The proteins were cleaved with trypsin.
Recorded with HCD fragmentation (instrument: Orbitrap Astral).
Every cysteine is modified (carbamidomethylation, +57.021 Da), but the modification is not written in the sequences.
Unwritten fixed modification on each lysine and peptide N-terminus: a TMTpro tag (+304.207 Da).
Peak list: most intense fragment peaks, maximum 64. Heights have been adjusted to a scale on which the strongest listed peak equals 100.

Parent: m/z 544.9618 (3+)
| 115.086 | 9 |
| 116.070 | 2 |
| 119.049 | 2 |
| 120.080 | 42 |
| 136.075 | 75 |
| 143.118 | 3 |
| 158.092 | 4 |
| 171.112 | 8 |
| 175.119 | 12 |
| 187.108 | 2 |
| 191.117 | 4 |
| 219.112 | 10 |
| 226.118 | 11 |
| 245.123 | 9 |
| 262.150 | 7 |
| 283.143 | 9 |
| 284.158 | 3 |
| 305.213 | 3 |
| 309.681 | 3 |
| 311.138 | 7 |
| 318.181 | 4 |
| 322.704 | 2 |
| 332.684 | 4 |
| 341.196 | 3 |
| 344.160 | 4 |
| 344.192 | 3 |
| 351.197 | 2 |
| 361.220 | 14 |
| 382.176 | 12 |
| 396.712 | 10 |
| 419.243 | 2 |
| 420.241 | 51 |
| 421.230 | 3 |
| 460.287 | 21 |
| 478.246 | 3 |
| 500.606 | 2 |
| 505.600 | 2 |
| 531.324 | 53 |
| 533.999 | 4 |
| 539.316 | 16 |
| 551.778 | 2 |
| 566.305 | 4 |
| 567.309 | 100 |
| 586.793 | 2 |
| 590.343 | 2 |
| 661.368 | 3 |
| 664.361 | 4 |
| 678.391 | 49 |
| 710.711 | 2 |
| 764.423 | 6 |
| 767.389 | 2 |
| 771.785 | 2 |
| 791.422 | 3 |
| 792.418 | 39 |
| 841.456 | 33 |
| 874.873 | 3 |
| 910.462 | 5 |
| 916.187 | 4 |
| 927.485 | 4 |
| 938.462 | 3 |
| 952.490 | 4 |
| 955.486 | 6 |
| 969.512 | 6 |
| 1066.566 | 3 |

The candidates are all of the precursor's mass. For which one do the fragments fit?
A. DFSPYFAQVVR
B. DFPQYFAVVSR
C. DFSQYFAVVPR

B = DFPQYFAVVSR. Per candidate, the matched b and y ions number 4 for A, 15 for B and 4 for C.

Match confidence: high
Assigned peaks: immonium F 120.08, immonium Y 136.08, internal AV-CO 143.12, y1-NH3 158.09, internal AV 171.11, y1 175.12, internal VS 187.11, internal FA-CO 191.12, internal FA 219.11, internal PQ 226.12, y2-NH3 245.12, y2 262.15, internal YF-CO 283.14, whole tag 305.21, internal YF 311.14, internal FAV 318.18, y3-NH3 344.19, y3 361.22, internal YFA 382.18, b1 420.24, y7++ 421.23, y4 460.29, y5 531.32, a2 539.32, b2 567.31, y6-NH3 661.37, b3 664.36, y6 678.39, a4 764.42, b4 792.42, y7 841.46, a5 927.49, b5-NH3 938.46, y8-NH3 952.49, b5 955.49, y8 969.51, y9 1066.57